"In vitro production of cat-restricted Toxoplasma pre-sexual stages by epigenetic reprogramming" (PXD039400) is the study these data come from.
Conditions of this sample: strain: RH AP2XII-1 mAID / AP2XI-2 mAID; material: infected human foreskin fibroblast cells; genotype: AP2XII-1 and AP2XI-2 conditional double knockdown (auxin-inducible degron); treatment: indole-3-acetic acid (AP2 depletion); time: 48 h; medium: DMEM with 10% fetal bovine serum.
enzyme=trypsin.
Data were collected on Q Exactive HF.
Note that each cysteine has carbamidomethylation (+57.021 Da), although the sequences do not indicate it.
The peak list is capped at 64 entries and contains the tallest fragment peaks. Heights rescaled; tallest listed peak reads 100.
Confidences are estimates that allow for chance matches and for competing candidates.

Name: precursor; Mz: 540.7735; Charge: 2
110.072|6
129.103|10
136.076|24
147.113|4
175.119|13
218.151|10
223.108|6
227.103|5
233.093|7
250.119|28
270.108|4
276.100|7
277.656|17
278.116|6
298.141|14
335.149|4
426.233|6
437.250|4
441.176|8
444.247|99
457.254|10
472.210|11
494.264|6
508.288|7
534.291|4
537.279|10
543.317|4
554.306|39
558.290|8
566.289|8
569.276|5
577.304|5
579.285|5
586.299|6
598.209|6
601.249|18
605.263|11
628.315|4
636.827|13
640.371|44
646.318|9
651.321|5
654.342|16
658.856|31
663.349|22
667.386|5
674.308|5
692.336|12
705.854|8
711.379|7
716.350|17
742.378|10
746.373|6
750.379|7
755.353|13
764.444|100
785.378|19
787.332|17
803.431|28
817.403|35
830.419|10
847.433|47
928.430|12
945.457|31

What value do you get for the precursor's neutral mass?
A neutral mass of 1079.532 Da follows from (m/z − 1.00728) × 2.

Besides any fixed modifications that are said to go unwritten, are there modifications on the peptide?
No, there is none to report.

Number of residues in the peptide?
9 residues in total.

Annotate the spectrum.
y1-H2O at 129.103, imm. Y at 136.076, y1 at 147.113, y2 at 218.151, a2 at 250.119, b2 at 278.116, PEA internal at 298.141, y4-H2O at 426.233, b3 at 441.176, y4 at 444.247, PVPEA internal at 494.264, y5 at 543.317, y6 at 640.371, b6-H2O at 716.350, y7 at 803.431

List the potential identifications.
NYYPVPEAK (0.99)